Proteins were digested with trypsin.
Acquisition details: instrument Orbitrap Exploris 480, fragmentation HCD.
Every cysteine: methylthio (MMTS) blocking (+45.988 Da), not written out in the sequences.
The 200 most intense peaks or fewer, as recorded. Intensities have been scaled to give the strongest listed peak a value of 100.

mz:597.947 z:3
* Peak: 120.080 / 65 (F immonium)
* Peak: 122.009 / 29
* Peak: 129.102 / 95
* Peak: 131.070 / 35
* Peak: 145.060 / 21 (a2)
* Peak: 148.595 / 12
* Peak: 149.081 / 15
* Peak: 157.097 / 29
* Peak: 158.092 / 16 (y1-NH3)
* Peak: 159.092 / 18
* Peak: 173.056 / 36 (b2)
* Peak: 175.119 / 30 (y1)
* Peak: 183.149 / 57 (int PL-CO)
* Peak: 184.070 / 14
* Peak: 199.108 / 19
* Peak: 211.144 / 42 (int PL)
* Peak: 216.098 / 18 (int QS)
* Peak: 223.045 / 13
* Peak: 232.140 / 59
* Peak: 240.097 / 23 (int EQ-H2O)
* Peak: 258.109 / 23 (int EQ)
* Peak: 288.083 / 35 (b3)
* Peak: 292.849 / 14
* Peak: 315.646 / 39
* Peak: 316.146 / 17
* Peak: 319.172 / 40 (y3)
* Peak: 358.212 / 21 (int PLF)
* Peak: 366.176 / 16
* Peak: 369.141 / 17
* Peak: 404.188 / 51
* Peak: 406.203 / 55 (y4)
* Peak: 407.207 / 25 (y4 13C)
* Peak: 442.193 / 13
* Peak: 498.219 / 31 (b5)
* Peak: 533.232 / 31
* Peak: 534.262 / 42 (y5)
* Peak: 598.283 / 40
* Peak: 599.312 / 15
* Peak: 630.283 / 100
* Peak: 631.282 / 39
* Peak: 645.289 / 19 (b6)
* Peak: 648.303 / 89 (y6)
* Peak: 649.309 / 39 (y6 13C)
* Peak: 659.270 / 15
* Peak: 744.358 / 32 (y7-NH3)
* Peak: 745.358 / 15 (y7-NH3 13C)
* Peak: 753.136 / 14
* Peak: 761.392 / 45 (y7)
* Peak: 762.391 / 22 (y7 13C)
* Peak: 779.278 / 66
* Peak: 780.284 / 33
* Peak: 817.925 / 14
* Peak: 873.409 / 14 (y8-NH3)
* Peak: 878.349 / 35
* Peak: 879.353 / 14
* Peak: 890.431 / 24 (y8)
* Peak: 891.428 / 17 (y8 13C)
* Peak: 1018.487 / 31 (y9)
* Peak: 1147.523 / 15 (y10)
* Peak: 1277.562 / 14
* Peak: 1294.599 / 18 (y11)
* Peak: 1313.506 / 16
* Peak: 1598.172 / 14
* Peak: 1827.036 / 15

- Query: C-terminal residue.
  R (arginine).

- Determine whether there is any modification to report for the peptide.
  Modifications to report: none.

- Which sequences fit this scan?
  1) DGDPLFEQELNQSGSR, probability 0.90

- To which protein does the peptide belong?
  ENTH domain-containing protein (AXG93_3271s1420, A0A176VMN3), residues 99 to 114 (not unique: other genes encoding it, 1).

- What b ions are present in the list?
  b2, b3, b5 and b6.